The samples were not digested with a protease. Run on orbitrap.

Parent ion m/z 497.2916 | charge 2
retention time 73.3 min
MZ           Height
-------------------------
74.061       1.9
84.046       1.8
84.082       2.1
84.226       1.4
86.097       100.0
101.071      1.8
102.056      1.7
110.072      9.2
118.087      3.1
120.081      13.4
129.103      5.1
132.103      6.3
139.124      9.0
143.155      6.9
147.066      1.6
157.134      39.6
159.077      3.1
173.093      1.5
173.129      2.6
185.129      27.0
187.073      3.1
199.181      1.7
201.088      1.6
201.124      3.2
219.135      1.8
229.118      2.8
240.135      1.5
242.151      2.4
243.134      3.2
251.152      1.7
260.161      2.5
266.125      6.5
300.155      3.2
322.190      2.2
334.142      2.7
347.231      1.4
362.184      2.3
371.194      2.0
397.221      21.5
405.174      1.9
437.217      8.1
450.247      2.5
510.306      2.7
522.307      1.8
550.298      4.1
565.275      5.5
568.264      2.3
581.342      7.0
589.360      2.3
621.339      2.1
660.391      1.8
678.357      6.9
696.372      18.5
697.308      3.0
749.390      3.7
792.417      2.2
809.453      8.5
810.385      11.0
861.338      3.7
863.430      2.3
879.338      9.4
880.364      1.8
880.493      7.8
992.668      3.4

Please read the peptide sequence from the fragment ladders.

The 2+ precursor at m/z 497.2916 corresponds to a neutral mass of 992.569 Da.

y ladder (C-terminus first), start = water + proton (19.018):
y1 132.103: +113.085 = L/I
y2 260.161: +128.058 = Q
y3 397.221: +137.060 = H
y4 510.306: +113.085 = L/I
y5 581.342: +71.036 = A
y6 696.372: +115.030 = D
y7 809.453: +113.081 = L/I
y8 880.493: +71.040 = A
Remaining mass between the last y ion and MH+: 113.08 = L/I

Assigned peptide LAIDAIHQL, theoretical mass 992.565 Da. Caveat: nothing in these steps tells L from I.

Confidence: 0.99
Fragment ions:
immonium L/I	86.097
a2	157.134
b2	185.129
y3	397.221
y6	696.372
immonium H	110.072
y7	809.453
int(DAIH)	437.217
y8	880.493
y5	581.342
y6-H2O	678.357
int(HQ)	266.125
y1	132.103
y2-NH3	243.134
int(ID-CO)	201.124
int(AID)	300.155
int(DA-CO)	159.077
int(DA)	187.073
int(ID)	229.118
y4	510.306
int(AIHQ)	450.247
y2	260.161
y2-H2O	242.151
int(AIH)	322.190
int(AIDA)	371.194
immonium Q-NH3	84.046
immonium Q	101.071
int(IH)	251.152